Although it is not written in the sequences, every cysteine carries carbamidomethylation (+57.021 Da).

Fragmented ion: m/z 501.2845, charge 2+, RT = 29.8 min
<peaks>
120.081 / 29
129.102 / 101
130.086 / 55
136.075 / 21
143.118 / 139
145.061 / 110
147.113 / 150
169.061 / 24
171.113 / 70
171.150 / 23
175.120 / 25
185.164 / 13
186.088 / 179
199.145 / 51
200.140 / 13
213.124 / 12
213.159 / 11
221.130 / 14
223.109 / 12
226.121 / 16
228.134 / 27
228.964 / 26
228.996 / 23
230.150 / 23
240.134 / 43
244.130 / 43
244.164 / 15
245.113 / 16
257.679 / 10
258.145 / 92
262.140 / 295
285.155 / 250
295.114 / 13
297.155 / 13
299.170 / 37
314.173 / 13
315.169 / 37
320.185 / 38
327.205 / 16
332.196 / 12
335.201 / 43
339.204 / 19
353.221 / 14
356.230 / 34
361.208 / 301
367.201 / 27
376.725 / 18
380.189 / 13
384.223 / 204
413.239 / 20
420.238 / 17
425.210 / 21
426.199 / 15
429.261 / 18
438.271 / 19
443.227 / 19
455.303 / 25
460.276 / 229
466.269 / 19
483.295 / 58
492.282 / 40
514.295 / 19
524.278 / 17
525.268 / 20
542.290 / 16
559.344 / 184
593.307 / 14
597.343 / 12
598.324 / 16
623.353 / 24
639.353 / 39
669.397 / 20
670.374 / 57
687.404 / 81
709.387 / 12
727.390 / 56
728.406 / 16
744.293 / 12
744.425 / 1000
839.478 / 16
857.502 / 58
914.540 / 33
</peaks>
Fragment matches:
147.113 y1 +K
262.140 y2 +D
361.208 y3 +V
460.276 y4 +V
559.344 y5 +V
687.404 y6 +Q
744.425 y7 +G
857.502 y8 +I
429.261 y8^2+
145.061 b2 +SG
258.145 b3 +I
315.169 b4 +G
443.227 b5 +Q
542.290 b6 +V
129.102 y1-H2O
130.086 y1-NH3
244.130 y2-H2O
245.113 y2-NH3
669.397 y6-H2O
670.374 y6-NH3
335.201 y6-H2O^2+
240.134 b3-H2O
297.155 b4-H2O
425.210 b5-H2O
426.199 b5-NH3
524.278 b6-H2O
525.268 b6-NH3
623.353 b7-H2O
230.150 a3
514.295 a6
492.282 p-H2O^2+
143.118 int GI-CO
171.113 int GI
171.150 int VV-CO
186.088 int GQ
199.145 int VV
200.140 int QV-CO
228.134 int QV
285.155 int GQV
299.170 int IGQ
314.173 int VVD
327.205 int QVV
384.223 int GQVV
413.239 int VVVD
Peptide matches:
1) SGIGQVVVDK (99%)
Chemical formula: C43H76N12O15; Intensity explained: 84%; Bond coverage: 8 of 9

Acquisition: Experimental condition: organism: Metallosphaera javensis; material: whole cells; treatment: none (host monoculture). Digestion: trypsin. The mass spectrometer used was Orbitrap Exploris 480, with HCD as the fragmentation method.